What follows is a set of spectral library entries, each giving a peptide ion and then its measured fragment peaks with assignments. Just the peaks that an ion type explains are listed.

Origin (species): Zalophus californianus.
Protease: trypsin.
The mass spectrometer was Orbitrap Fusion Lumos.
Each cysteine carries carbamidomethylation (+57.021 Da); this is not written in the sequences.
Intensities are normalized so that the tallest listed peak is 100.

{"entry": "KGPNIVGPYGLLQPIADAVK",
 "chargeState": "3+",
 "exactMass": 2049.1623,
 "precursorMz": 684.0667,
 "msms": [[183.150,58,"int(PI-CO)"],[211.145,45,"int(PI)"],[242.151,11,"int(LQ)"],[282.184,6,"int(PIA)"],[317.220,10,"y3"],[357.215,10,"y7++"],[397.211,12,"int(PIAD)"],[412.240,6,"y8-H2O++"],[432.248,8,"y4"],[468.247,17,"int(PIADA)"],[483.763,4,"b10-NH3++"],[492.275,7,"b10++"],[503.284,20,"y5"],[510.307,5,"b5"],[567.318,11,"int(PIADAV)"],[609.375,8,"b6"],[616.369,9,"y6"],[666.395,23,"b7"],[713.422,100,"y7"],[823.469,12,"y8-H2O"],[824.457,33,"y8-NH3"],[841.480,13,"y8"],[926.511,8,"b9"],[954.562,11,"y9"],[966.513,5,"b10-NH3"],[983.534,70,"b10"],[1068.627,10,"a11"],[1079.596,4,"b11-NH3"],[1096.618,55,"b11"],[1209.700,12,"b12"],[1337.764,4,"b13"]]}
Assignment confidence: 99%

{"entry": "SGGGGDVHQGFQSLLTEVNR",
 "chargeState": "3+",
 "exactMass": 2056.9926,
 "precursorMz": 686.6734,
 "msms": [[173.128,10,"int(SL-CO)"],[175.119,18,"y1"],[199.180,10,"int(LL-CO)"],[201.123,7,"int(SL)"],[202.082,8,"b3"],[227.175,10,"int(LL)"],[266.125,7,"int(HQ)"],[272.136,7,"y2-NH3"],[289.162,7,"y2"],[388.232,22,"y3"],[517.275,27,"y4"],[598.763,11,"b13-H2O++"],[599.264,13,"b13-H2O++ isotope"],[607.766,6,"b13++"],[618.323,100,"y5"],[667.289,9,"b8"],[713.392,6,"y6-H2O"],[714.388,7,"y6-NH3"],[731.409,97,"y6"],[795.341,7,"b9"],[844.494,21,"y7"],[852.368,10,"b10"],[913.503,6,"y8-H2O"],[931.527,45,"y8"],[999.435,18,"b11"],[1059.579,9,"y9"],[1127.502,8,"b12"],[1196.518,12,"b13-H2O"],[1214.527,7,"b13"],[1263.675,15,"y11"],[1391.733,7,"y12"],[1392.736,10,"y12 isotope"]]}
Assignment confidence: 99%

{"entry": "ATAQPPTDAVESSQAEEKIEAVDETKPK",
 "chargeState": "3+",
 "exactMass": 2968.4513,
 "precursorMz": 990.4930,
 "msms": [[173.092,41,"b2"],[200.103,30,"int(AQ)"],[226.119,52,"b3-H2O"],[226.156,10,"y2-H2O"],[230.150,12,"int(TK)"],[244.166,47,"y2"],[301.151,8,"int(TAQ)"],[314.136,11,"int(PTD)"],[346.127,6,"int(DET)"],[354.178,9,"b4-H2O"],[372.189,15,"b4"],[372.262,9,"y3"],[385.175,12,"int(PTDA)"],[411.190,25,"int(PPTD)"],[473.311,10,"y4"],[482.229,16,"int(PPTDA)"],[581.297,23,"int(PPTDAV)"],[602.353,18,"y5"],[717.383,13,"y6"],[816.448,10,"y7"],[887.489,19,"y8"],[944.998,6,"y17++"],[999.496,10,"y9-NH3"],[1009.507,6,"y18++"],[1016.534,30,"y9"],[1059.039,8,"y19++"],[1094.558,7,"y20++"],[1129.614,21,"y10"],[1251.126,20,"y23++"],[1257.720,11,"y11"],[1290.651,14,"y24-H2O++"],[1299.657,100,"y24++"],[1386.773,8,"y12"],[1515.816,7,"y13"],[1586.832,8,"y14"],[1587.846,9,"y14 isotope"],[1888.969,7,"y17"]]}
Assignment confidence: 99%

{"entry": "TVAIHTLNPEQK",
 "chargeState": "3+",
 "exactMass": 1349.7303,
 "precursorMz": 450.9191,
 "msms": [[129.103,17,"y1-H2O"],[130.087,5,"y1-NH3"],[143.119,3,"int(VA-CO)"],[147.113,7,"y1"],[171.114,2,"int(VA)"],[173.129,100,"a2"],[199.109,3,"int(PE-CO)"],[201.124,12,"b2"],[227.104,6,"int(PE)"],[239.115,7,"int(HT)"],[251.150,4,"int(IH)"],[257.163,9,"y2-H2O"],[258.146,15,"y2-NH3"],[275.173,10,"y2"],[322.189,13,"int(AIH)"],[355.164,7,"int(PEQ)"],[386.206,3,"y3-H2O"],[423.238,7,"int(AIHT)"],[466.242,12,"int(HTLN)"],[474.752,17,"y8-H2O++"],[483.757,18,"y8++"],[501.270,24,"y4"],[566.813,3,"y10-H2O++"],[575.818,4,"y10++"],[598.289,2,"y5-NH3"],[615.315,10,"y5"],[728.398,9,"y6"],[812.425,2,"y7-NH3"],[829.446,22,"y7"],[948.492,3,"y8-H2O"],[966.505,8,"y8"]]}
Assignment confidence: 99%